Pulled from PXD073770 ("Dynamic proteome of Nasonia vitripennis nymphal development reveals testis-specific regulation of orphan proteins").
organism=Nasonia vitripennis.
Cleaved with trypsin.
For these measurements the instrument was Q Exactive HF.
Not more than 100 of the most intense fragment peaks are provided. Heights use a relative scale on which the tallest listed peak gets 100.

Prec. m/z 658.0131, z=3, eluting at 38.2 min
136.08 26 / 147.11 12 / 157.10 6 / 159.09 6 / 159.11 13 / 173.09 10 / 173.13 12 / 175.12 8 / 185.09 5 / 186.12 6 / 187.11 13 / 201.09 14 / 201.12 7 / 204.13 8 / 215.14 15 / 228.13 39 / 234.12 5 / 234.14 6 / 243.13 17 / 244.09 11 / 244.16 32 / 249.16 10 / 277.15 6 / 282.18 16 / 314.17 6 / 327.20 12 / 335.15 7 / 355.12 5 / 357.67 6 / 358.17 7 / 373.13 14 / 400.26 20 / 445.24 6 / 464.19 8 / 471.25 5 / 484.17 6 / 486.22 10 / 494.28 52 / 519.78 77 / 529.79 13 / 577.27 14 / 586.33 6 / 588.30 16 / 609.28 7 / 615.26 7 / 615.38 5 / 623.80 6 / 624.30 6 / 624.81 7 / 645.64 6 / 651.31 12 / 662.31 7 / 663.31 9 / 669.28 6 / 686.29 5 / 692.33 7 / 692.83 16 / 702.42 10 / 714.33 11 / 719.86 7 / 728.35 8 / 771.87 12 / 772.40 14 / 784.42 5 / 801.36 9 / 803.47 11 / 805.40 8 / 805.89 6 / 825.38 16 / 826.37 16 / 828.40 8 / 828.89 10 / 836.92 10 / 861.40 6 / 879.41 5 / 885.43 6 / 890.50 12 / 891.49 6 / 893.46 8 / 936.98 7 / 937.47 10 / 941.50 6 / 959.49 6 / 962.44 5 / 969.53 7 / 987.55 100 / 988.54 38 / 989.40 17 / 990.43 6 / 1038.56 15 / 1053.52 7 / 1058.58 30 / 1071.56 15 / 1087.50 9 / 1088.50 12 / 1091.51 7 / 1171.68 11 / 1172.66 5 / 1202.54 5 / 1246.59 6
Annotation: 147.11 y1, 159.11 a2, 186.12 y2-H2O, 187.11 b2, 204.13 y2, 282.18 b3-H2O, 355.12 int ENE-H2O, 373.13 int ENE, 400.26 y4, 486.22 int IENE, 494.28 y10++, 529.79 y11++, 586.33 y12++, 588.30 int PSTSSK, 615.38 y6, 702.42 y7, 772.40 y15++, 801.36 b7, 803.47 y8, 836.92 y16++, 893.46 y17++, 936.98 y18++, 937.47 y18++ 13C, 969.53 y10-H2O, 987.55 y10, 1058.58 y11, 1171.68 y12
Top hit: VSIENEELAPSTSSKPVGK
Est. probability: 0.99
Runners-up: nothing close
Chemical formula: C84H142N22O32
Monoisotopic mass: 1971.0161 Da
Cleavages seen: 13 of 18
Organism: Nasonia vitripennis
Probable second peptide in the scan: EALNSAHGVQTFHIEC[+57.0215]R, charge 3, m/z 656.98; its peaks: 175.12 y1, 201.09 b2, 314.17 b3, 335.15 y2, 464.19 y3, 577.27 y4, 714.33 y5, 861.40 y6, 962.44 y7, 1246.59 y10